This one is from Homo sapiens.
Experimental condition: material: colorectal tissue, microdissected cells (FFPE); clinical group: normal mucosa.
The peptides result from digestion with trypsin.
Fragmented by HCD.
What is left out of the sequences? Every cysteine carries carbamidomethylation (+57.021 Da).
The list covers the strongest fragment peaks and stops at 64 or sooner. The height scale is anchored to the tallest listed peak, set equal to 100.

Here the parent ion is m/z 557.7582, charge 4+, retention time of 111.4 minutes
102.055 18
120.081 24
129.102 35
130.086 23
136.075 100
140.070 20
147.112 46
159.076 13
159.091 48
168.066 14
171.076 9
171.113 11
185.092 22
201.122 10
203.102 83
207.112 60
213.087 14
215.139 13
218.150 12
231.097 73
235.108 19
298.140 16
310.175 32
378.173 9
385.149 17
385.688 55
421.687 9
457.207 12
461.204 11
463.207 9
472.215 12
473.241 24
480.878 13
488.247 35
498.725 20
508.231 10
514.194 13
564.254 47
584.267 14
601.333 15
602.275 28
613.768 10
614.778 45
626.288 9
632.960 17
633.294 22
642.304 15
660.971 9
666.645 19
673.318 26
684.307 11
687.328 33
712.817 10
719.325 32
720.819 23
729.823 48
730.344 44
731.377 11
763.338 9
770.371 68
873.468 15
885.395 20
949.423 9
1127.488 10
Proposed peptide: TETPFGRCHSAVDPAEYYK (very high)
Calculated mass: 2227.0004 Da | Precursor error: +1.5 ppm | Intensity explained: 56% | Backbone bonds with an ion: 10 of 18 | Neutral mass: 2227.004 Da | Order not fixed by the main ion series: T1-E2, P4-C8, H9-V12
Identified fragments: Imm-Y = 136.075, a2 = 203.102, b2 = 231.097, y6 = 770.371, y6++ = 385.688, b13++ = 729.823, y1 = 147.112, y1-H2O = 129.102, y2 = 310.175, y4 = 602.275, y5 = 673.318, Imm-F = 120.081, y3 = 473.241, y1-NH3 = 130.086, b13-H2O++ = 720.819, y16+++ M+1 = 633.294, y7 = 885.395, y17+++ = 666.645, Imm-E = 102.055, y16+++ = 632.960, int. PAE = 298.140, y4-H2O = 584.267, b2-H2O = 213.087, int. SA = 159.076, int. PAEY = 461.204, int. AV = 171.113, b11-H2O++ = 613.768, b8 = 949.423